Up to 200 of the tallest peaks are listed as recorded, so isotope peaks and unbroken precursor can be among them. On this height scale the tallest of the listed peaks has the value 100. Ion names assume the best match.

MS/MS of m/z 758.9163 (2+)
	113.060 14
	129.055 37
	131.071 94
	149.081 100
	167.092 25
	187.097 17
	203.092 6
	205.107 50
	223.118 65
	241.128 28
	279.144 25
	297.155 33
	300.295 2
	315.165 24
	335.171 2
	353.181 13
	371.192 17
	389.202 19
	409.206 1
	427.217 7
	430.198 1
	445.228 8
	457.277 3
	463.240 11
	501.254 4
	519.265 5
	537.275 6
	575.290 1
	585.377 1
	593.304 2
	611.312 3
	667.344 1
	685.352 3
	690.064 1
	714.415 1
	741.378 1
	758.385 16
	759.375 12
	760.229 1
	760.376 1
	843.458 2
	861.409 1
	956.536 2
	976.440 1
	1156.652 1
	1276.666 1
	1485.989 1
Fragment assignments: y4 (457.277), y5 (585.377), y6 (714.415), y7 (843.458), y8 (956.536), y10 (1156.652), b5-H2O (430.198)
Assignment: ATTSSILEEKPVNK, 90%
Chemical formula: C65H113N17O24 | Calculated monoisotopic mass: 1515.8144 Da | Bond coverage: 6 of 13 | Precursor neutral mass: 1515.818 Da | Order not shown by the fragments: A1-S4, S5-I6, P11-K14

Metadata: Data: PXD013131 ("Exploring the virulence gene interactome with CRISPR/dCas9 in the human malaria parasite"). Source organism: Plasmodium falciparum 3D7. The study identifies proteins associated with var virulence gene regulatory elements in Plasmodium falciparum by targeting a tagged, catalytically inactive Cas9 to var promoters or introns, cross-linking, and immunoprecipitating chromatin for label-free proteomics. A non-targeted dCas9 strain served as background control, with replicate immunoprecipitations per strain. The sample: strain: 3D7. Proteolytic enzyme: trypsin. Instrument: Q Exactive HF-X (fragmentation by HCD).